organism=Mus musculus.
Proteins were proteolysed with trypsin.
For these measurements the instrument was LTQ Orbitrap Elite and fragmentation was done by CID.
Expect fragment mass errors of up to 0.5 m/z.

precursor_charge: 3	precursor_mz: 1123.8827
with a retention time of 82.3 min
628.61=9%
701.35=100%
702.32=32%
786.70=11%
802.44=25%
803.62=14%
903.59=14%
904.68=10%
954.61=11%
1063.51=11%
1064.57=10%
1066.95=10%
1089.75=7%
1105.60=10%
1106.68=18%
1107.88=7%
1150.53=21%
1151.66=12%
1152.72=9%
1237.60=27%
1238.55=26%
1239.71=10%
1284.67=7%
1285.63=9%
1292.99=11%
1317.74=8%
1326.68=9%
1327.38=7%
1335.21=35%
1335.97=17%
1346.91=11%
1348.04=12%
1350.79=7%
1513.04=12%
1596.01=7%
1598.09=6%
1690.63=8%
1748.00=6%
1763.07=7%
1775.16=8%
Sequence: SAVLISSKPGC(cam)FVAGADINMLSSC(cam)TTPQEATR as its M+1 isotope
Confidence: uncertain, 40%
Competing matches: SAVLISSKPGC(cam)FVAGADIN(deam)MLSSC(cam)TTPQEATR - outside chance, 35%
Deamidation and a 13C precursor both add about 1 Da.
Neutral mass: 3368.626 Da (M+1 peak)
Peak identities for the leading candidate:
701.35	y(6)
702.32	y(6) isotope
1237.60	y(11)
1238.55	y(11) isotope
802.44	y(7)
1150.53	y(10)
803.62	y(7) isotope
903.59	y(8)
1151.66	y(10) isotope
1063.51	y(9)
1066.95	b(21)(2+)
1350.79	y(12)
1598.09	b(31)(2+)